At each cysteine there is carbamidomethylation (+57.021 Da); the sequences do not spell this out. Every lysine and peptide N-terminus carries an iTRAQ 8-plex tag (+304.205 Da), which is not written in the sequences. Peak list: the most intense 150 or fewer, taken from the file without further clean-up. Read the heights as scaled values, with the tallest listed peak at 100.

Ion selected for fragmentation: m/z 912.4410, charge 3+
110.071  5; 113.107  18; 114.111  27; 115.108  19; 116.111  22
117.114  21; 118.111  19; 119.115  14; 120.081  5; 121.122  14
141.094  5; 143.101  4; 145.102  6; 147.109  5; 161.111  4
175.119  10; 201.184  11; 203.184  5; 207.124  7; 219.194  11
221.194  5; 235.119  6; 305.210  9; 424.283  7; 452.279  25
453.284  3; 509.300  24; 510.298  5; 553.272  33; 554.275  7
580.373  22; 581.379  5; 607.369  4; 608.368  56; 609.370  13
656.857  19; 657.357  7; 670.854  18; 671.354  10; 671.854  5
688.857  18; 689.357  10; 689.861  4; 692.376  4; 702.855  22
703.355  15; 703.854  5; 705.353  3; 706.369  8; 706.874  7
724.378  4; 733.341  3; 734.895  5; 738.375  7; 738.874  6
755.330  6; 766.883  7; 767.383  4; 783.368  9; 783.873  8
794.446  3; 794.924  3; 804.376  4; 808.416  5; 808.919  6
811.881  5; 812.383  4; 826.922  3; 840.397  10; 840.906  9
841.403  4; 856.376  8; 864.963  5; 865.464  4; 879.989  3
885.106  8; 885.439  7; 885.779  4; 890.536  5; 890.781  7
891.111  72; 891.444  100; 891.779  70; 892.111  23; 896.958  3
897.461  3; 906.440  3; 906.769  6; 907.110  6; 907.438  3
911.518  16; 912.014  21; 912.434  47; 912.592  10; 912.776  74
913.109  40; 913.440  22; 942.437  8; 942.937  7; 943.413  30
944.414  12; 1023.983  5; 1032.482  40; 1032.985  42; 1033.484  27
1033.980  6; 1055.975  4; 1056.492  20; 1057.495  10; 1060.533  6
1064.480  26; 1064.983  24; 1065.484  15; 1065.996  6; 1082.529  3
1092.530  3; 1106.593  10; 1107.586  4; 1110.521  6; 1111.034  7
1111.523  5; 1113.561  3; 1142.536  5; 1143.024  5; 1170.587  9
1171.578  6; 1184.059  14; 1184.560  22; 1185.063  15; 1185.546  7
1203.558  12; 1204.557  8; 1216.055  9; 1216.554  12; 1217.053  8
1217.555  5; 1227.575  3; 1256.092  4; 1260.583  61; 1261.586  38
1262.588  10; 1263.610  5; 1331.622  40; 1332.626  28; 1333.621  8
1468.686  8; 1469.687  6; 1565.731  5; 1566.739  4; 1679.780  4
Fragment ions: 891.444 -> precursor-CH4SO^3 isotope, 891.111 -> precursor-CH4SO^3, 891.779 -> precursor-CH4SO^3 2nd isotope, 1260.583 -> y11, 608.368 -> b3, 1032.985 -> y20-CH4SO^2 isotope, 1032.482 -> y20-CH4SO^2, 1331.622 -> y12, 1261.586 -> y11 isotope, 553.272 -> y4, 943.413 -> y8, 1332.626 -> y12 isotope, 114.111 -> reporter, 1033.484 -> y20-CH4SO^2 2nd isotope, 1064.480 -> y20^2, 452.279 -> b1, 509.300 -> b2, 1064.983 -> y20^2 isotope, 892.111 -> precursor-CH4SO^3 3rd isotope, 116.111 -> reporter, 580.373 -> a3, 702.855 -> b11^2, 117.114 -> reporter, 1056.492 -> y9, 115.108 -> reporter, 118.111 -> reporter, 113.107 -> reporter, 703.355 -> b11^2 isotope, 1065.484 -> y20^2 2nd isotope, 119.115 -> reporter, 121.122 -> reporter, 609.370 -> b3 isotope, 944.414 -> y8 isotope, 1203.558 -> y10, 1262.588 -> y11 2nd isotope, 1106.593 -> b9-CH4SO, 840.397 -> y16^2, 1057.495 -> y9 isotope, 175.119 -> y1, 1170.587 -> b9, 840.906 -> y16^2 isotope, 305.210 -> cleaved tag, 783.368 -> y14^2, 1333.621 -> y12 2nd isotope, 783.873 -> y14^2 isotope, 1204.557 -> y10 isotope, 856.376 -> y7, 942.437 -> y18^2, 1468.686 -> y13, 424.283 -> a1, 738.375 -> b12^2, 1185.546 -> y10-H2O, 554.275 -> y4 isotope, 207.124 -> int. PH-CO, 766.883 -> b13^2, 942.937 -> y18^2 isotope, 1110.521 -> y22-CH4SO^2, 1469.687 -> y13 isotope, 738.874 -> b12^2 isotope, 1033.980 -> y20-CH4SO^2 3rd isotope, 755.330 -> y6, 235.119 -> int. PH, 906.769 -> precursor-H2O^3 isotope, 907.110 -> precursor-H2O^3 2nd isotope, 1142.536 -> y22^2, 1565.731 -> y14, 811.881 -> y15^2, 110.071 -> immonium H, 581.379 -> a3 isotope, 703.854 -> b11^2 2nd isotope, 1566.739 -> y14 isotope, 767.383 -> b13^2 isotope, 841.403 -> y16^2 2nd isotope, 812.383 -> y15^2 isotope, 1679.780 -> y16, 1055.975 -> y20-NH3^2, 907.438 -> precursor-H2O^3 3rd isotope, 897.461 -> b15^2 isotope, 453.284 -> b1 isotope, 906.440 -> precursor-H2O^3, 896.958 -> b15^2, 1113.561 -> b8
Top candidate: FGVPM[Oxidation]GFGGPHAGFLSTSDQYSR (99%)
Formula: C116[13C]7H179N32[15N]O36S
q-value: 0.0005
Organism: Phaeodactylum tricornutum
Precursor neutral mass: 2734.301 Da

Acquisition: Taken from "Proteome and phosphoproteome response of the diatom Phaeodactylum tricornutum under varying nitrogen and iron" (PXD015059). The sample analysed here came from Phaeodactylum tricornutum. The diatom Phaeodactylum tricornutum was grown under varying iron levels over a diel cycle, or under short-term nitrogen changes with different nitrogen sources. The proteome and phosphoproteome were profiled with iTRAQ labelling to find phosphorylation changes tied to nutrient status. Sample conditions: material: cells. Digestion enzyme: trypsin. Instrument = LTQ Orbitrap Velos.